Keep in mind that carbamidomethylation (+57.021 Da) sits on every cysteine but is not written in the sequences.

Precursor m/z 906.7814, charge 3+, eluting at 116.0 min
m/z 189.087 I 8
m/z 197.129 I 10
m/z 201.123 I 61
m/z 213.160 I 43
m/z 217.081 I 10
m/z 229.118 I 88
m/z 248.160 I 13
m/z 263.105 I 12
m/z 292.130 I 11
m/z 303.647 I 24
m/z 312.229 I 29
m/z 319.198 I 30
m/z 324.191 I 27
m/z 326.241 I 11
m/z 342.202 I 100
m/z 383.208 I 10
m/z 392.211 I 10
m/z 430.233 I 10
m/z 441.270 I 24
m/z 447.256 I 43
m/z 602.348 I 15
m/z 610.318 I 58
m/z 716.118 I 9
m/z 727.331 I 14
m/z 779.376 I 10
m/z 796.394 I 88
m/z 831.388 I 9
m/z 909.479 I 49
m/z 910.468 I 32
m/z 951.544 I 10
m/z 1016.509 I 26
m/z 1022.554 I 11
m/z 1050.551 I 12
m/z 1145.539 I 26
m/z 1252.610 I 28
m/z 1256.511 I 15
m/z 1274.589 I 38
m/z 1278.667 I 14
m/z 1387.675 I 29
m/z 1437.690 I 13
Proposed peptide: EVLVPVWSEQNGQDDIIWYQATK
ID confidence: firm, 99%
Modified residues: none; Elemental formula: C124H184N30O39; Calculated monoisotopic mass: 2717.3337 Da; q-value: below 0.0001; Precursor neutral mass: 2717.322 Da; Order not fixed by the main ion series: E1-V2, P5-N11, G12-Q13, T22-K23
Assigned peaks: 189.09 int SE-CO | 197.13 int VP | 201.12 a2 | 213.16 int VL | 217.08 int SE | 229.12 b2 | 248.16 y2 | 292.13 int YQ | 312.23 int VLV | 319.20 y3 | 324.19 b3-H2O | 342.20 b3 | 383.21 int PVW | 430.23 y4-NH3 | 441.27 b4 | 447.26 y4 | 610.32 y5 | 779.38 y6-NH3 | 796.39 y6 | 831.39 y14-H2O^2 | 909.48 y7 | 1022.55 y8 | 1252.61 y10 | 1437.69 y12

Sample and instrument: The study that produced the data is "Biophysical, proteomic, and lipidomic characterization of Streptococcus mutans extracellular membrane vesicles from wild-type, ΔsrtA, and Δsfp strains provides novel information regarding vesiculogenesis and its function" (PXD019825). Sample from Streptococcus mutans serotype C. Sample conditions: material: cytoplasmic membrane; medium: Terleckyj defined medium; genotype: sfp deletion. Digestion protease: trypsin. Acquisition was done on Q Exactive HF.